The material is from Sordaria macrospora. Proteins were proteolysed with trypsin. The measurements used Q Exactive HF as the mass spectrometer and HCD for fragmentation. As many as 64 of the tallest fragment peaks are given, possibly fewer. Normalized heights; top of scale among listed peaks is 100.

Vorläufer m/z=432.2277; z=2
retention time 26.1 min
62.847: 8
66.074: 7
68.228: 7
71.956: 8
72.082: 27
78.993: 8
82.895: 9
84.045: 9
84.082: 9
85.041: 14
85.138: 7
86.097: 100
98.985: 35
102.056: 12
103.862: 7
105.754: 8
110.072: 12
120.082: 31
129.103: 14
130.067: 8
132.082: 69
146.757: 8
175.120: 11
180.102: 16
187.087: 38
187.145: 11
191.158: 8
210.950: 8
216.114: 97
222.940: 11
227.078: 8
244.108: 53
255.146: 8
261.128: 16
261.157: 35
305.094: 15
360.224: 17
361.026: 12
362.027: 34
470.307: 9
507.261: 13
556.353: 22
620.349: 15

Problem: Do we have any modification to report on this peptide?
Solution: Yes, the peptide carries oxidation on M4.

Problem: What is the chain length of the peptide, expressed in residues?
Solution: Residue count: 7.

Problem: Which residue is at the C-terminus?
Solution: The residue is lysine (K).

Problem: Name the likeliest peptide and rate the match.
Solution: {"GWLM(+15.99)VNK": 0.99}

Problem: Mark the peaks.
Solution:
  261.157 y2
  360.224 y3
  507.261 y4
  620.349 y5
  244.108 b2
  129.103 y1-H2O
  216.114 a2
  261.128 internal-LM(+15.99)
  72.082 Imm-V
  84.082 Imm-K-NH3
  86.097 Imm-L/I

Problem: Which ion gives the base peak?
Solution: m/z 86.097 is assigned as Imm-L/I, that is, the immonium ion of leucine or isoleucine.

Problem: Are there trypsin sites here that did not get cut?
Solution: None were missed.

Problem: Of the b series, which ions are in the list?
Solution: b2.

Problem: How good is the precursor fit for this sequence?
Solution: The deviation from the calculated m/z of 432.2258 is +4.3 ppm.